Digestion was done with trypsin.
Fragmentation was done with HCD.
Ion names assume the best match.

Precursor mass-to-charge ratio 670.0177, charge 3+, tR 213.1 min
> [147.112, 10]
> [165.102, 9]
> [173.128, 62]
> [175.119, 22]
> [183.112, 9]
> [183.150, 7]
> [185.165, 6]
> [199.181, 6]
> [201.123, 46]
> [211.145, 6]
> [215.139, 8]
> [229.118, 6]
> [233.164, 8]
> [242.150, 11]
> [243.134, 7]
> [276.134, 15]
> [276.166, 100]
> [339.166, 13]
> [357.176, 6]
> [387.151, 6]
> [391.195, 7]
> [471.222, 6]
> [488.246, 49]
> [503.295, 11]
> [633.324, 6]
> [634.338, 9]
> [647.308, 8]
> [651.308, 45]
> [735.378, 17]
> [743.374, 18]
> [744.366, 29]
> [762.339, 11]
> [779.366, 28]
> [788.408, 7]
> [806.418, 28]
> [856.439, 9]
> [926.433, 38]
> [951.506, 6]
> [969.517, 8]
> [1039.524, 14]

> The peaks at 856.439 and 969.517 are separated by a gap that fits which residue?
The peaks are 113.078 apart, matching leucine or isoleucine (L/I) with residue mass 113.084.

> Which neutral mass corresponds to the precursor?
It is 2007.031 Da, since (m/z − 1.00728) × 3 gives that value.

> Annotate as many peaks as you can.
m/z 175.119: y1 +R
m/z 276.166: y2 +T
m/z 391.195: y3 +D
m/z 488.246: y4 +P
m/z 651.308: y5 +Y
m/z 779.366: y6 +Q
m/z 926.433: y7 +F
m/z 1039.524: y8 +L
m/z 201.123: b2 +SL
m/z 856.439: b8
m/z 969.517: b9 +L
m/z 471.222: y4-NH3
m/z 762.339: y6-NH3
m/z 183.112: b2-H2O
m/z 951.506: b9-H2O
m/z 173.128: a2
m/z 215.139: internal EL-CO
m/z 242.150: internal LQ
m/z 243.134: internal EL
m/z 276.134: internal FQ
m/z 387.151: internal QEE

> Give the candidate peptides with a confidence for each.
SLVGLQEELLFQYPDTR 99%

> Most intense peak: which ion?
m/z 276.166 is labelled y2, which refers to the last 2 residues (TR), charge 1+.